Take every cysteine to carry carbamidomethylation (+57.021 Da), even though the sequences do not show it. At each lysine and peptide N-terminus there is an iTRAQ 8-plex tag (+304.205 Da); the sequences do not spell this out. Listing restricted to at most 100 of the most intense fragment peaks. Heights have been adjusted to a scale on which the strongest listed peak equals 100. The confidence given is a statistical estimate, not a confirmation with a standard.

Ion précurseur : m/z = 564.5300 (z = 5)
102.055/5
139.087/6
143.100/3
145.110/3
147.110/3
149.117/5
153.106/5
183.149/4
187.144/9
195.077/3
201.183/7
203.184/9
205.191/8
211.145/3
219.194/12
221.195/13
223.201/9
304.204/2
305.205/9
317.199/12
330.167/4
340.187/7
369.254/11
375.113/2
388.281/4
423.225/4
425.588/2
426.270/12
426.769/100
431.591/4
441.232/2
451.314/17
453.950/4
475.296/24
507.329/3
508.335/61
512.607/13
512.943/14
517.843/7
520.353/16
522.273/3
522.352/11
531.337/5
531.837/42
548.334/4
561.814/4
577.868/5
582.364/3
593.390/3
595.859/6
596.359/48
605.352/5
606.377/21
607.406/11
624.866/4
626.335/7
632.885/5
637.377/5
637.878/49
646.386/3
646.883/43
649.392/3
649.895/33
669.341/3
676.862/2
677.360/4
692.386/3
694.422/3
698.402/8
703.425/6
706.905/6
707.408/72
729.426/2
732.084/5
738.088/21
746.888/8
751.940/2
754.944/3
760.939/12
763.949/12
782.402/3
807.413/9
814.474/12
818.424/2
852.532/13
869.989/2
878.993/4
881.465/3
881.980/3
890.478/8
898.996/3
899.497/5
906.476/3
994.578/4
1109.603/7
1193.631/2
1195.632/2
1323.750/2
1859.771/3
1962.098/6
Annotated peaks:
102.055	immonium E
183.149	internal PL-CO
211.145	internal PL
304.204	y3++
330.167	internal TID
340.187	internal PLE
369.254	b1++
375.113	internal DSGD
426.769	b2++
441.232	internal PLET
451.314	y1+
475.296	b3++
508.335	y2+
520.353	y4++
531.837	b4++
548.334	internal DK
577.868	y5++
596.359	b5++
605.352	internal GDK
606.377	y6++
607.406	y3+
637.878	b6-H2O++
646.883	b6++
649.895	y7++
669.341	internal PLETID
692.386	internal SGDK
694.422	b7-H2O++
698.402	y8-H2O++
703.425	b7++
707.408	y8++
738.088	b12+++
751.940	b8-H2O++
754.944	y9-H2O++
760.939	b8++
763.949	y9++
814.474	y10++
852.532	b2+
869.989	y11-H2O++
878.993	y11++
881.465	b11-H2O++
881.980	b11-H2O++ iso1
890.478	b11++
Likeliest peptide: KDPLETIDSGDKVGK
Confidence: confident
Modifications: only the fixed ones
Calculated monoisotopic mass: 2817.6523 Da
Backbone bonds with an ion: 14 of 14

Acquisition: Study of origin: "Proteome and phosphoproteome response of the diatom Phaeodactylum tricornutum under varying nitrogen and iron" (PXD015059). Taxonomy: Phaeodactylum tricornutum. What were the spectra measured on? LTQ Orbitrap Velos.